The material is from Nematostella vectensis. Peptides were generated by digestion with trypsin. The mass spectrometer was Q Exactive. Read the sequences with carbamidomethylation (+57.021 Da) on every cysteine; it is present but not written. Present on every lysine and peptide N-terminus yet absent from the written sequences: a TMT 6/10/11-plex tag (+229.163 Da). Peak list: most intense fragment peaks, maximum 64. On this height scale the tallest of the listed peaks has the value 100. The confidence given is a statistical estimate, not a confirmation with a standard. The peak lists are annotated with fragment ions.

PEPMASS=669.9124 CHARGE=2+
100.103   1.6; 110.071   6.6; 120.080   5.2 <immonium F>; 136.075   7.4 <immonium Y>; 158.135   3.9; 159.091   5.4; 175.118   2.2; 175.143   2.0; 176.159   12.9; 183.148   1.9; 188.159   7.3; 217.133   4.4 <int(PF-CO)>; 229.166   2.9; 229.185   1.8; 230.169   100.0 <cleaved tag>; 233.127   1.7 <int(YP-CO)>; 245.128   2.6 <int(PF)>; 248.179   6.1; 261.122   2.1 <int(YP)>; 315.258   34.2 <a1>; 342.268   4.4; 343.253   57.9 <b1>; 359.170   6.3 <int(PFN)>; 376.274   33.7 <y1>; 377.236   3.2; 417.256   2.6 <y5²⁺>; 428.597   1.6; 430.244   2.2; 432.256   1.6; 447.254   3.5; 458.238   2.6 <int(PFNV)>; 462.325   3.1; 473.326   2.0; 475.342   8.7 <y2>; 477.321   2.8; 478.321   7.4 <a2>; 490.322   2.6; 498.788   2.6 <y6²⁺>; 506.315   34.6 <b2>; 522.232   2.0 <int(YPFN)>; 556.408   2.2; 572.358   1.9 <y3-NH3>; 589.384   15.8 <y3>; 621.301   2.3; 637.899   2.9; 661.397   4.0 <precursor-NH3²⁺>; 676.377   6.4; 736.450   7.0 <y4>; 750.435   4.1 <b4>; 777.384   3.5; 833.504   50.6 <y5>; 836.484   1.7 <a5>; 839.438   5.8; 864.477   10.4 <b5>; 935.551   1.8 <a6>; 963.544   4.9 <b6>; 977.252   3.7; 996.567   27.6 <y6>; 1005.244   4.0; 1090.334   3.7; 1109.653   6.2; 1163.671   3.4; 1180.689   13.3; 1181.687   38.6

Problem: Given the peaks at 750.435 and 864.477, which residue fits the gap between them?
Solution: The gap equals 114.042 and corresponds to asparagine (N), which has a residue mass of 114.043.

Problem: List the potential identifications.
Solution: IYPFNVK 99%

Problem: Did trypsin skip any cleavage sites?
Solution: Count: 0.